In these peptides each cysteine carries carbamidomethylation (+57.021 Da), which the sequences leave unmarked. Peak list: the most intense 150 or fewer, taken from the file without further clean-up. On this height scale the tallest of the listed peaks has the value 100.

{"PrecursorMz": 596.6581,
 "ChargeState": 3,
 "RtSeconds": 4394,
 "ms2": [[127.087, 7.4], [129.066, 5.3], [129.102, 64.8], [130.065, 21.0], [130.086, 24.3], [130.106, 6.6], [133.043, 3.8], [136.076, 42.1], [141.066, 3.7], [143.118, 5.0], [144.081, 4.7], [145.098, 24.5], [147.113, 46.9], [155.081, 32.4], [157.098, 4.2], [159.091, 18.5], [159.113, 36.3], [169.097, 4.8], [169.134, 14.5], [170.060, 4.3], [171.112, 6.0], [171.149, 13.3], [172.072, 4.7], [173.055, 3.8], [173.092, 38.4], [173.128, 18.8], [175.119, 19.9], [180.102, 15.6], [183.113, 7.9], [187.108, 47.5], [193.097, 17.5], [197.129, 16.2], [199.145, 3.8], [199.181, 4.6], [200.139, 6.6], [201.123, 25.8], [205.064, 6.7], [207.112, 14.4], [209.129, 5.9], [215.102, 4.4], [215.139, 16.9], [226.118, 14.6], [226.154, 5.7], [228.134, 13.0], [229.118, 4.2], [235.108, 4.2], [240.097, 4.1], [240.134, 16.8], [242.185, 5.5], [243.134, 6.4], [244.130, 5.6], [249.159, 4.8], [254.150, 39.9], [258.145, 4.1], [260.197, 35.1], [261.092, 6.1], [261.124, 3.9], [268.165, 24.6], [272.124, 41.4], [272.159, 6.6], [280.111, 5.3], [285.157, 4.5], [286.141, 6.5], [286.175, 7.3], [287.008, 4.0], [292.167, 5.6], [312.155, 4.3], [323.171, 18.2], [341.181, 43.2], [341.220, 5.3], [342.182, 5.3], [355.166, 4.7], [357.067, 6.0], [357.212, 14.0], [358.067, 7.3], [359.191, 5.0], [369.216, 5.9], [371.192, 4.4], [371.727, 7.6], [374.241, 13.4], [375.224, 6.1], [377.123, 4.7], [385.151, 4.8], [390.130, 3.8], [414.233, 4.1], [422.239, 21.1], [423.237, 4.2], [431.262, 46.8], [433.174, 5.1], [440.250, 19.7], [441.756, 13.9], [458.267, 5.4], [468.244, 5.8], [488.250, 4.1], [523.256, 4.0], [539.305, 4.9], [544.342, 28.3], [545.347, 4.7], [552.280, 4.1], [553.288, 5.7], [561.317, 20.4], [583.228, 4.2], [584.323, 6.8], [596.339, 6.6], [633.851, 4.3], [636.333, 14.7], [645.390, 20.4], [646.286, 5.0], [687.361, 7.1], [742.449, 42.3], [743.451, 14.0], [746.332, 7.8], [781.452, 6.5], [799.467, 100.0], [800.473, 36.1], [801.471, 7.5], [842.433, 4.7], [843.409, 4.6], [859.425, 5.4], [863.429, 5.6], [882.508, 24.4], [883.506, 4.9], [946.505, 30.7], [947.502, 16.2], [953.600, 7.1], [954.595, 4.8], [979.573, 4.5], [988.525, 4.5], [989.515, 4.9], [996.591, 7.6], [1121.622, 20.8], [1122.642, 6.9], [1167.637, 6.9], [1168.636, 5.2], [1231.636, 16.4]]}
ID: ATVSVVGDIM(ox)GPTLGNLK - 99%
Mass error: +1.4 ppm | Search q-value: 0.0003 | Protein match: Uncharacterized protein (DPMN_108189, A0A9D4QKP6) | Position in protein: 315-332 | Protein's organism: Dreissena polymorpha | Measured neutral mass: 1786.952 Da
Marked peaks: 129.102 [y1-H2O], 130.086 [y1-NH3], 130.106 [y1-H2O isotope], 143.118 [LG-CO internal], 145.098 [a2], 147.113 [y1], 155.081 [b2-H2O], 157.098 [VG internal], 159.113 [VS-CO internal], 169.097 [VS-H2O internal], 171.112 [LG internal], 171.149 [VV-CO internal], 172.072 [GN internal], 173.055 [GD internal], 173.092 [b2], 173.128 [TV-CO internal], 183.113 [TV-H2O internal], 187.108 [VS internal], 197.129 [TL-H2O internal], 199.145 [VV internal], 200.139 [NL-CO internal], 201.123 [TV internal], 205.064 [M(ox)G internal], 215.139 [TL internal], 228.134 [NL internal], 229.118 [DI internal], 242.185 [y2-H2O], 254.150 [b3-H2O], 260.197 [y2], 268.165 [VSV-H2O internal], 272.124 [VGD internal], 272.159 [b3], 285.157 [LGN internal], 286.141 [GDI internal], 286.175 [VSV internal], 341.181 [b4-H2O], 342.182 [b4-H2O isotope], 357.212 [y3-NH3], 359.191 [b4], 369.216 [GPTL internal], 371.192 [VVGD internal], 371.727 [y7 2+], 374.241 [y3], 414.233 [y4-NH3], 431.262 [y4], 433.174 [GDIM(ox) internal], 440.250 [b5-H2O], 458.267 [b5], 544.342 [y5], 545.347 [y5 isotope], 596.339 [PTLGNL internal], 645.390 [y6], 742.449 [y7], 743.451 [y7 isotope], 781.452 [y8-H2O], 799.467 [y8], 800.473 [y8 isotope], 801.471 [y8 2nd isotope], 882.508 [y9-CH4SO], 883.506 [y9-CH4SO isotope], 946.505 [y9], 947.502 [y9 isotope], 1167.637 [y12-CH4SO], 1168.636 [y12-CH4SO isotope], 1231.636 [y12]

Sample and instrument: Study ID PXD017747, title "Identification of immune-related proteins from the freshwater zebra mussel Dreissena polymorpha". Taxon: Dreissena polymorpha. The protease used was trypsin. Run on Q Exactive HF.